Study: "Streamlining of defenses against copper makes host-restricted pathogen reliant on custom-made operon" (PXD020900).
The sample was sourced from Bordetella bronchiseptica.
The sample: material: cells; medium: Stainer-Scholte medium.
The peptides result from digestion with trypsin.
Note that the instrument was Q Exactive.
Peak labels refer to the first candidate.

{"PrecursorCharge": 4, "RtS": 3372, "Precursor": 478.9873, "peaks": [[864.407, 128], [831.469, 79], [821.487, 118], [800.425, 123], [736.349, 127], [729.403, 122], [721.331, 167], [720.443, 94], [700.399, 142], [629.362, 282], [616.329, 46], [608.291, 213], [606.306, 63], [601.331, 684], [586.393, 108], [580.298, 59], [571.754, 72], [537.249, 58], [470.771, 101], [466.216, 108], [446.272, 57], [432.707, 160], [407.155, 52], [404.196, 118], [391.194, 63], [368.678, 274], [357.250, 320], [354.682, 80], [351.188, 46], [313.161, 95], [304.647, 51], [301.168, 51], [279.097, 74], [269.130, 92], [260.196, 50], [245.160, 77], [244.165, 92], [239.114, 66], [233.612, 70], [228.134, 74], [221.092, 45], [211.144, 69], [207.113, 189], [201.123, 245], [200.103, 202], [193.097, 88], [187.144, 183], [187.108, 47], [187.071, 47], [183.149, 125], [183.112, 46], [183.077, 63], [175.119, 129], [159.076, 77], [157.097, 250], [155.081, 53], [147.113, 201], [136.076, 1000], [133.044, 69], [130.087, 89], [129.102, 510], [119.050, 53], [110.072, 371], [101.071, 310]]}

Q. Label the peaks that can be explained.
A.
147.113,y1 +K
260.196,y2 +L
357.250,y3 +P
629.362,y6 +GSQ
700.399,y7 +A
351.188,b3 +RGH
466.216,b4 +D
233.612,b4^2+
537.249,b5 +A
269.130,b5^2+
608.291,b6 +A
304.647,b6^2+
736.349,b7 +Q
368.678,b7^2+
404.196,b8^2+ +A
864.407,b9 +G
432.707,b9^2+
571.754,b11^2+ +YD
129.102,y1-18
130.087,y1-17
580.298,a6
159.076,int. DA-28
183.149,int. PL-28
187.071,int. DA
193.097,int. GY-28
200.103,int. AQ
211.144,int. PL
221.092,int. GY
279.097,int. YD
407.155,int. AGYD
101.071,Imm-Q
110.072,Imm-H
136.076,Imm-Y

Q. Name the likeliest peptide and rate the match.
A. RGHDAAQAGYDAAGSQPLK [confident, 99%]